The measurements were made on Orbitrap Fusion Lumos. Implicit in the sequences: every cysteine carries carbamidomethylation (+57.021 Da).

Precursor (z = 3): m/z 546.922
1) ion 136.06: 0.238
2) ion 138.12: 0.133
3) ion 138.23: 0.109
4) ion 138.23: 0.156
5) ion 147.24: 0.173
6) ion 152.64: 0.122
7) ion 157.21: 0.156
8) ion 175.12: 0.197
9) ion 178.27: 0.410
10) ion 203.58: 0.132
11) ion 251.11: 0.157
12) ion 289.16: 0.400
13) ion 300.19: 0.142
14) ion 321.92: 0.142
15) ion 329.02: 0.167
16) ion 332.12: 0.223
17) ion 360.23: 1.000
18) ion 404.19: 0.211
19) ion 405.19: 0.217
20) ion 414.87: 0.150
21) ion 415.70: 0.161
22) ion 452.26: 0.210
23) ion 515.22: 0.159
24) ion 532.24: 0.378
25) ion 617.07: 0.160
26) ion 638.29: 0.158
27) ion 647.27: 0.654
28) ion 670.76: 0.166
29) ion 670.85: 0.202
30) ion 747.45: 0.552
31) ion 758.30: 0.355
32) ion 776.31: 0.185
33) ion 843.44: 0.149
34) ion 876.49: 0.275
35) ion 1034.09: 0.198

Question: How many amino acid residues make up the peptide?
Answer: The peptide has 13 residues.

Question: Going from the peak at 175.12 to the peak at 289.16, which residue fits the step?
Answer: The match is asparagine (N): gap 114.04, residue mass 114.04.

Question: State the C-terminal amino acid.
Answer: Arginine [R].

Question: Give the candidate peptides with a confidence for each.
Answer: EAIRLS[Phospho]LEDQDNR [99%]

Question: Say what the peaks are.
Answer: 175.12 -> y(1); 289.16 -> y(2); 404.19 -> y(3); 452.26 -> b(4)-H2O; 515.22 -> y(4)-NH3; 532.24 -> y(4); 647.27 -> y(5); 670.85 -> y(11)-H3PO4++; 758.30 -> y(6)-H2O; 776.31 -> y(6)

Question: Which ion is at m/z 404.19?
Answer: At m/z 404.19: y(3), corresponding to the last 3 residues (DNR), charge 1+.

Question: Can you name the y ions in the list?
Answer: y1, y2, y3, y4, y5 and y6.